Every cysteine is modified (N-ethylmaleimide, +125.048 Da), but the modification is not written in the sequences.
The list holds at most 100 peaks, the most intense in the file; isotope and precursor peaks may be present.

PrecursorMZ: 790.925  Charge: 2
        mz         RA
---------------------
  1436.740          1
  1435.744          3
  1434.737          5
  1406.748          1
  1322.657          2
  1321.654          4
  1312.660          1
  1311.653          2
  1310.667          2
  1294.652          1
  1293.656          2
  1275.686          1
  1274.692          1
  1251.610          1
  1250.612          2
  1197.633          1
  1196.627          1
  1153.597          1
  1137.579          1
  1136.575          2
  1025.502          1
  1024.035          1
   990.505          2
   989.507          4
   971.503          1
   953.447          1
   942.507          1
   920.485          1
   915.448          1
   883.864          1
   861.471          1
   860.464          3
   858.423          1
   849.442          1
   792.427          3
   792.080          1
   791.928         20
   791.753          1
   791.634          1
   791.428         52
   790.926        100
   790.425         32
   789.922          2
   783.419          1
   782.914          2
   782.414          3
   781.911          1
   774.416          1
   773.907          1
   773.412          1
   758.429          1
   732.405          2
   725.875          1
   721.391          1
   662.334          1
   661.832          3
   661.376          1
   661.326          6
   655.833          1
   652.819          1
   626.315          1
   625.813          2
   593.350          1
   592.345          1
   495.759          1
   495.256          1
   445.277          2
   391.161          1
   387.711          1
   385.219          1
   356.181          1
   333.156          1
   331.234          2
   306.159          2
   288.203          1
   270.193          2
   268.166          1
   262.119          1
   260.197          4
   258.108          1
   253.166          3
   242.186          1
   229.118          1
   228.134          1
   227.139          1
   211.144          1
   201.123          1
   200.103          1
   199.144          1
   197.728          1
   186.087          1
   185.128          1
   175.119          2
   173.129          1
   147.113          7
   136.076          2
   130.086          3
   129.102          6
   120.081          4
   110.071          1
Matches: {"LRDYLAQEFNALK": 0.99}
Chemical formula: C72H113N19O21
Calculated mass: 1579.8358 Da
Marked peaks: 147.113: y1; 260.197: y2; 331.234: y3; 445.277: y4; 592.345: y5; 721.391: y6; 849.442: y7; 920.485: y8; 1196.627: y10; 1311.653: y11; 270.193: b2; 385.219: b3; 732.405: b6; 860.464: b7; 989.507: b8; 495.256: b8^2; 1136.575: b9; 1250.612: b10; 625.813: b10^2; 1321.654: b11; 661.326: b11^2; 1434.737: b12; 129.102: y1-H2O; 130.086: y1-NH3; 242.186: y2-H2O; 1293.656: y11-H2O; 725.875: y12-NH3^2; 253.166: b2-NH3; 971.503: b8-H2O; 652.819: b11-NH3^2; 1406.748: a12; 782.414: parent-NH3^2; 790.926: parent^2; 185.128: internal LA; 186.087: internal NA; 200.103: internal AQ; 258.108: internal QE; 262.119: internal FN; 333.156: internal FNA; 391.161: internal EFN; 120.081: imm F; 136.076: imm Y; 495.759: b8^2 iso1; 593.350: y5 iso1; 626.315: b10^2 iso1; 661.832: b11^2 iso1; 662.334: b11^2 iso2; 782.914: parent-NH3^2 iso1; 783.419: parent-NH3^2 iso2; 791.428: parent^2 iso1; 791.928: parent^2 iso2; 792.427: parent^2 iso3; 861.471: b7 iso1; 990.505: b8 iso1; 1137.579: b9 iso1; 1197.633: y10 iso1; 1251.610: b10 iso1; 1294.652: y11-H2O iso1; 1312.660: y11 iso1; 1322.657: b11 iso1; 1435.744: b12 iso1; 1436.740: b12 iso2

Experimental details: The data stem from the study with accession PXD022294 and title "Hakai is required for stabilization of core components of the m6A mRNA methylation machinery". The sample analysed here came from Drosophila melanogaster. Peptides were generated by digestion with trypsin. The instrument was Q Exactive Plus, and the fragmentation method was HCD.